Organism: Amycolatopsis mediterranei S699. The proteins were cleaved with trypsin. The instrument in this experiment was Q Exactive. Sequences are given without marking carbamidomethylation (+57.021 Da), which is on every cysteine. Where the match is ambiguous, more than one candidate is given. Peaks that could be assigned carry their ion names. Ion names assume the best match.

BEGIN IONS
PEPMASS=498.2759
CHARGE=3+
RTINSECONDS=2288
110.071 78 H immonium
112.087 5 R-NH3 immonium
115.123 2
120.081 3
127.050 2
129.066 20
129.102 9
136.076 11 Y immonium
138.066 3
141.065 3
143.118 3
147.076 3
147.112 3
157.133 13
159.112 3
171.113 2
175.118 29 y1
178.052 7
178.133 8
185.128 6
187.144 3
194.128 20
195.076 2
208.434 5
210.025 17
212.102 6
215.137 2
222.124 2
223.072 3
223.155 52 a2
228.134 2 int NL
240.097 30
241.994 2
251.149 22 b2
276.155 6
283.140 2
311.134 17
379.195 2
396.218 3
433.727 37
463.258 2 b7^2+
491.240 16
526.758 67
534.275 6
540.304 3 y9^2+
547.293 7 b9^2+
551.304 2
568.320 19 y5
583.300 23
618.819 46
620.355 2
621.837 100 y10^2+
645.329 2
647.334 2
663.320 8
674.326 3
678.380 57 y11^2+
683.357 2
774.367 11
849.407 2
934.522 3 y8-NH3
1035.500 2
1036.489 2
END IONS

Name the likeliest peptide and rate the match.
1. HIYQNLRPAPQR, high

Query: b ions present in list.
b2, b7 and b9.

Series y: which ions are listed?
y1, y5, y9, y10 and y11.

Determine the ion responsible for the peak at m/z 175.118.
The peak at m/z 175.118 belongs to y1, i.e. the last residue (R), charge 1+.